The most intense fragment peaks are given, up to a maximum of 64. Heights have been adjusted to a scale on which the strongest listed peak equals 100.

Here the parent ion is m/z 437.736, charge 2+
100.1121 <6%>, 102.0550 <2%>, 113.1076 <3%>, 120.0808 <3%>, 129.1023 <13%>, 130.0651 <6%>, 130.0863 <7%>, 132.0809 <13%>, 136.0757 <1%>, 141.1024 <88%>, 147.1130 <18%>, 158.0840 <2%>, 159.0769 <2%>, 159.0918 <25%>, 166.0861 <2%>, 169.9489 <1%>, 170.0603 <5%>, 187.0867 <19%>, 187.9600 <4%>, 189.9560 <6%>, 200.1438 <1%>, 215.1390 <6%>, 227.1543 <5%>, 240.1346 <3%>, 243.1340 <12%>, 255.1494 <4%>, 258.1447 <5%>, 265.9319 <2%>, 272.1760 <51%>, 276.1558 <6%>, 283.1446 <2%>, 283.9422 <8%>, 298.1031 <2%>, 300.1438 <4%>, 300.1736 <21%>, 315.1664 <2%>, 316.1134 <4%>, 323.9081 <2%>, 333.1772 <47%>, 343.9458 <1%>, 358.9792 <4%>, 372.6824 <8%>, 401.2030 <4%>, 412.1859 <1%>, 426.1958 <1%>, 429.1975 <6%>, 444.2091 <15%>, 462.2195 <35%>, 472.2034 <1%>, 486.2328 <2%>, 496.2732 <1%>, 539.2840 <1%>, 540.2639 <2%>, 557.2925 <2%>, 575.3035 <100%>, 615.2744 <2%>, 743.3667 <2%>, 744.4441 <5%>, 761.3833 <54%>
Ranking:
* LWLEGEK [99%]
PTMs: none
Chemical formula: C41H63N9O12
Calculated mass: 873.4596 Da
Backbone bonds with an ion: 6 of 6
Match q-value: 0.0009
From protein: Sporozoite and liver stage tryptophan-rich protein, putative (PF3D7_0830500, Q8IBD1)
Protein's organism: Plasmodium falciparum
Observed mass: 873.457 Da
Peak labels:
  147.1130 y1 +K
  276.1558 y2 +E
  333.1772 y3 +G
  462.2195 y4 +E
  575.3035 y5 +L
  761.3833 y6 +W
  300.1736 b2 +LW
  129.1023 y1-H2O
  130.0863 y1-NH3
  258.1447 y2-H2O
  315.1664 y3-H2O
  444.2091 y4-H2O
  557.2925 y5-H2O
  743.3667 y6-H2O
  372.6824 y6-NH3 2+
  272.1760 a2
  215.1390 int(LE-CO)
  243.1340 int(LE)
  298.1031 int(EGE-H2O)
  316.1134 int(EGE)
  429.1975 int(LEGE)
  486.2328 int(WLEG)
  102.0550 imm. E
  159.0918 imm. W

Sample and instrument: Biological source: Plasmodium falciparum 3D7. Sample details: material: schizonts (in human erythrocytes); extract: anti-HA immunoprecipitate, SDS-PAGE gel band; fraction: gel band D. Cleavage enzyme: trypsin. Data were collected with HCD fragmentation on Orbitrap Fusion Lumos.